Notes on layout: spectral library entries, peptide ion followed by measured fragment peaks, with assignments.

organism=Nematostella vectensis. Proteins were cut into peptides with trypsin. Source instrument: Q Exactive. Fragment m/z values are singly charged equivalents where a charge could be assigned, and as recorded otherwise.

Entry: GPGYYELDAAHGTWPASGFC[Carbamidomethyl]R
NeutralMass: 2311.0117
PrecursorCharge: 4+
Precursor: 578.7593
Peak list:
	m/z=1158.639 | rel=100
	m/z=626.271 | rel=78 | annotation=y5
	m/z=539.238 | rel=24 | annotation=y4
	m/z=846.446 | rel=23
	m/z=766.312 | rel=19
	m/z=347.172 | rel=16 | annotation=a4
	m/z=697.306 | rel=16 | annotation=y6
	m/z=1490.672 | rel=14 | annotation=a14
	m/z=776.350 | rel=14 | annotation=y7-H2O
	m/z=203.121 | rel=13
	m/z=159.092 | rel=12 | annotation=imm W
	m/z=668.338 | rel=12
	m/z=794.361 | rel=11 | annotation=y7
	m/z=217.133 | rel=11
	m/z=245.129 | rel=11
	m/z=175.119 | rel=10 | annotation=y1
	m/z=558.321 | rel=9
	m/z=212.103 | rel=9 | annotation=b3
	m/z=1314.571 | rel=9 | annotation=b13-H2O
	m/z=824.399 | rel=8
	m/z=482.217 | rel=8 | annotation=y3
	m/z=571.310 | rel=7
	m/z=1472.657 | rel=7
	m/z=1010.435 | rel=7
	m/z=201.123 | rel=6
	m/z=335.149 | rel=6 | annotation=y2
	m/z=914.491 | rel=6
	m/z=1059.524 | rel=6
	m/z=1518.668 | rel=5 | annotation=b14
	m/z=667.277 | rel=5 | annotation=b6
	m/z=815.400 | rel=5
	m/z=283.144 | rel=5
	m/z=679.298 | rel=5 | annotation=y6-H2O
	m/z=401.217 | rel=4
	m/z=1456.663 | rel=4
	m/z=229.118 | rel=4
	m/z=375.163 | rel=4 | annotation=b4
	m/z=392.197 | rel=4
	m/z=666.795 | rel=4 | annotation=b13(2+)
	m/z=318.117 | rel=4
	m/z=510.233 | rel=4 | annotation=a5
	m/z=751.332 | rel=4 | annotation=b14-H2O(2+) iso1
	m/z=293.112 | rel=4
	m/z=750.835 | rel=4 | annotation=b14-H2O(2+)
	m/z=457.192 | rel=3
	m/z=740.405 | rel=3
	m/z=624.305 | rel=3
	m/z=684.396 | rel=3
	m/z=265.118 | rel=3
	m/z=538.229 | rel=3 | annotation=b5
	m/z=231.116 | rel=3
	m/z=913.379 | rel=3
	m/z=958.433 | rel=3
	m/z=635.349 | rel=3
	m/z=1139.629 | rel=3
	m/z=193.097 | rel=3
	m/z=749.386 | rel=3
	m/z=1144.512 | rel=3
	m/z=609.247 | rel=3 | annotation=y5-NH3
	m/z=219.113 | rel=2
	m/z=865.524 | rel=2
	m/z=215.139 | rel=2
	m/z=444.264 | rel=2
	m/z=936.565 | rel=2
//
Est. probability: 99%

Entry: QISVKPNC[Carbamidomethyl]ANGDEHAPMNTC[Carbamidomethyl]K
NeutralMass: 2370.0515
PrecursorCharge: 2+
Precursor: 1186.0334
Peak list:
	m/z=2354.035 | rel=100
	m/z=1815.719 | rel=56 | annotation=y16
	m/z=2371.061 | rel=56 | annotation=p
	m/z=750.324 | rel=52 | annotation=y6
	m/z=1604.710 | rel=17 | annotation=b15-NH3
	m/z=821.364 | rel=16 | annotation=y7
	m/z=1943.812 | rel=15 | annotation=y17
	m/z=2336.024 | rel=13
	m/z=1169.505 | rel=12
	m/z=1066.401 | rel=10
	m/z=1087.464 | rel=10 | annotation=y9
	m/z=410.236 | rel=9 | annotation=b4-H2O
	m/z=329.182 | rel=8 | annotation=b3
	m/z=1177.037 | rel=8 | annotation=p-H2O(2+)
	m/z=311.171 | rel=7 | annotation=b3-H2O
	m/z=214.155 | rel=7 | annotation=a2
	m/z=242.150 | rel=6 | annotation=b2
	m/z=958.420 | rel=5 | annotation=y8
	m/z=1798.689 | rel=5 | annotation=y16-NH3
	m/z=733.301 | rel=5 | annotation=y6-NH3
	m/z=1621.745 | rel=5 | annotation=b15
	m/z=307.144 | rel=5 | annotation=y2
	m/z=392.227 | rel=4
	m/z=522.232 | rel=4 | annotation=y4
	m/z=1622.728 | rel=4
	m/z=538.334 | rel=4 | annotation=b5-H2O
	m/z=1533.675 | rel=4 | annotation=b14-NH3
	m/z=393.214 | rel=4
	m/z=1065.465 | rel=4 | annotation=y19(2+)
	m/z=365.218 | rel=4
	m/z=1267.567 | rel=3 | annotation=b12-NH3
	m/z=1067.383 | rel=3
	m/z=408.190 | rel=2 | annotation=y3
	m/z=732.319 | rel=2 | annotation=y6-H2O
	m/z=556.347 | rel=2 | annotation=b5
	m/z=1259.513 | rel=2 | annotation=y11
	m/z=995.364 | rel=2
	m/z=729.264 | rel=2
	m/z=963.909 | rel=2 | annotation=y17-NH3(2+)
	m/z=1603.735 | rel=2 | annotation=b15-H2O
	m/z=196.145 | rel=2
	m/z=1113.976 | rel=1
	m/z=224.139 | rel=1 | annotation=b2-H2O
	m/z=1576.698 | rel=1
	m/z=383.230 | rel=1
	m/z=1943.759 | rel=1
	m/z=382.245 | rel=1
	m/z=1160.023 | rel=1
	m/z=197.129 | rel=1
	m/z=1038.413 | rel=1
	m/z=315.202 | rel=1 | annotation=int SVK
	m/z=1818.746 | rel=1
	m/z=443.164 | rel=1
	m/z=803.358 | rel=1 | annotation=y7-H2O
	m/z=622.230 | rel=1
	m/z=259.957 | rel=1
	m/z=428.249 | rel=1 | annotation=b4
	m/z=266.079 | rel=1
//
Est. probability: 99%

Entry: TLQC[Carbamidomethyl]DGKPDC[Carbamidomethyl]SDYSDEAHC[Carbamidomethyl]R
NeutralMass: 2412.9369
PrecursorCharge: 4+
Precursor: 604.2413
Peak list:
	m/z=2181.794 | rel=100 | annotation=y18-H2O
	m/z=1208.634 | rel=74
	m/z=187.144 | rel=71 | annotation=a2
	m/z=1611.577 | rel=43 | annotation=y13
	m/z=874.344 | rel=40 | annotation=y7
	m/z=543.247 | rel=23 | annotation=y4
	m/z=672.289 | rel=21 | annotation=y5
	m/z=472.209 | rel=17 | annotation=y3
	m/z=787.315 | rel=16 | annotation=y6
	m/z=1911.736 | rel=15 | annotation=y16
	m/z=2072.761 | rel=14
	m/z=215.139 | rel=12 | annotation=b2
	m/z=1037.410 | rel=12 | annotation=y8
	m/z=2164.801 | rel=12
	m/z=1399.492 | rel=11 | annotation=y11
	m/z=335.149 | rel=10 | annotation=y2
	m/z=691.251 | rel=10 | annotation=y17(3+)
	m/z=2072.795 | rel=10
	m/z=1146.384 | rel=8
	m/z=575.173 | rel=7 | annotation=int PDC[Carbamidomethyl]SD
	m/z=807.287 | rel=7
	m/z=1796.704 | rel=7 | annotation=y15
	m/z=186.124 | rel=7 | annotation=int GK
	m/z=654.279 | rel=7 | annotation=y5-H2O
	m/z=272.070 | rel=7
	m/z=236.607 | rel=6 | annotation=y3(2+)
	m/z=1514.539 | rel=6 | annotation=y12
	m/z=1593.575 | rel=5 | annotation=y13-H2O
	m/z=1152.443 | rel=5 | annotation=y9
	m/z=537.863 | rel=5 | annotation=y13(3+)
	m/z=755.348 | rel=5
	m/z=754.856 | rel=4
	m/z=1103.525 | rel=4
	m/z=807.803 | rel=4
	m/z=1239.481 | rel=4
	m/z=283.141 | rel=4
	m/z=276.065 | rel=4 | annotation=int C[Carbamidomethyl]D
	m/z=573.209 | rel=4
	m/z=1239.471 | rel=4 | annotation=y10
	m/z=394.163 | rel=4 | annotation=y6(2+)
	m/z=387.099 | rel=4
	m/z=1035.355 | rel=3
	m/z=756.270 | rel=3
	m/z=571.232 | rel=3
	m/z=760.296 | rel=3
	m/z=473.772 | rel=3
	m/z=734.281 | rel=3
	m/z=213.088 | rel=3 | annotation=int PD
	m/z=336.650 | rel=3 | annotation=y5(2+)
	m/z=1062.532 | rel=3
	m/z=373.120 | rel=3 | annotation=int PDC[Carbamidomethyl]
	m/z=333.087 | rel=3 | annotation=int C[Carbamidomethyl]DG
	m/z=242.151 | rel=3 | annotation=int LQ
	m/z=343.199 | rel=3 | annotation=b3
	m/z=595.293 | rel=3
	m/z=175.120 | rel=3 | annotation=y1
	m/z=784.299 | rel=3
	m/z=262.086 | rel=3
	m/z=576.725 | rel=3 | annotation=y9(2+)
	m/z=963.466 | rel=3
	m/z=251.102 | rel=2 | annotation=int YS
	m/z=1508.695 | rel=2
	m/z=301.151 | rel=2 | annotation=int DGK
	m/z=1190.594 | rel=2
//
Est. probability: 99%